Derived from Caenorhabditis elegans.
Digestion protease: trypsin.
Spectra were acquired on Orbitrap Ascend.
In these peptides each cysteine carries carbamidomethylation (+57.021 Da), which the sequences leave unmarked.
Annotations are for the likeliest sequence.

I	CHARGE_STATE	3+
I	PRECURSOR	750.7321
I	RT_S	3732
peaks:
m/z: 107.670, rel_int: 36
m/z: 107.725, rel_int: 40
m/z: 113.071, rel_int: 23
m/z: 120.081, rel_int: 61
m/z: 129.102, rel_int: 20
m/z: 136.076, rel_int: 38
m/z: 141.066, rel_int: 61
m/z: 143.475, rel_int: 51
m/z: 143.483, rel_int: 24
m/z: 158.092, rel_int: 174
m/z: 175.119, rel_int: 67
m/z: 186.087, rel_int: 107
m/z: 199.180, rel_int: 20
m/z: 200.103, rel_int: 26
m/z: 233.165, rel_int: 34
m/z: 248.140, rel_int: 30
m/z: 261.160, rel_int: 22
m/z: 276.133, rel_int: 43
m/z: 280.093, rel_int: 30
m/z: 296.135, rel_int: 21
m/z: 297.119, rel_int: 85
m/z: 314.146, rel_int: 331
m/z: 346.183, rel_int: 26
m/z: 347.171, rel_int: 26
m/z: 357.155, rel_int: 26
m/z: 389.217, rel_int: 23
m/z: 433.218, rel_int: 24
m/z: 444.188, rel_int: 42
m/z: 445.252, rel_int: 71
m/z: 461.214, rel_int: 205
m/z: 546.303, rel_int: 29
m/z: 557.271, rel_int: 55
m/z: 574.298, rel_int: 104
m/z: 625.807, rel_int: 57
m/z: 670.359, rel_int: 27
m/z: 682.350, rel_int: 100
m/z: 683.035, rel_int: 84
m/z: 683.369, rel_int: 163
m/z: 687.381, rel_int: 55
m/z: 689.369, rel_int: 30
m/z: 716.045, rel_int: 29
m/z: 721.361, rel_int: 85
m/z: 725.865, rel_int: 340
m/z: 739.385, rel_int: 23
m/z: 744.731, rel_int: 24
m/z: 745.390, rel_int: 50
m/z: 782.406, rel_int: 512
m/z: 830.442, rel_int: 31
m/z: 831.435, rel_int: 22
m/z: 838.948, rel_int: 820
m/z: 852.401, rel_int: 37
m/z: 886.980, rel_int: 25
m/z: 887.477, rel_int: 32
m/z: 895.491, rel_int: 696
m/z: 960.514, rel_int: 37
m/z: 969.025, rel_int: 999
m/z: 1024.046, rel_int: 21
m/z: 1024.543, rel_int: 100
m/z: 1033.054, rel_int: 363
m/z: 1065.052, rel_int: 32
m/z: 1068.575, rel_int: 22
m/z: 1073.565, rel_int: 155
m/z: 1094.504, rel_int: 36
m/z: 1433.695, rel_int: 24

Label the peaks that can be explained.
175.119,y1 +R
346.183,y3 +GN
445.252,y4 +V
721.361,y6 +FE
852.401,y7 +M
1094.504,y9 +NQ
625.807,y10²⁺ +R
682.350,y11²⁺ +L
725.865,y12²⁺ +S
782.406,y13²⁺ +I
895.491,y15²⁺ +II
969.025,y16²⁺ +F
1033.054,y17²⁺ +Q
1068.575,y18²⁺ +A
186.087,b2 +NA
314.146,b3 +Q
461.214,b4 +F
574.298,b5 +I
687.381,b6 +I
838.948,b14²⁺
1433.695,y12-NH3
886.980,y15-NH3²⁺
960.514,y16-NH3²⁺
1024.046,y17-H2O²⁺
1024.543,y17-NH3²⁺
296.135,b3-H2O
297.119,b3-NH3
444.188,b4-NH3
557.271,b5-NH3
670.359,b6-NH3
830.442,b14-NH3²⁺
158.092,a2
433.218,a4
546.303,a5
744.731,prec-H2O³⁺
200.103,internal AQ
233.165,internal FI-CO
248.140,internal QF-CO
261.160,internal FI
276.133,internal QF
347.171,internal AQF
389.217,internal QFI
120.081,immonium F
887.477,y15-NH3²⁺ 13C

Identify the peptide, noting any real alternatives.
NAQFIIISLRNQMFEVGNR, near certain, 99%

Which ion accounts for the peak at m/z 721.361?
At m/z 721.361 the ion is y6, which denotes the last 6 residues (FEVGNR), charge 1+.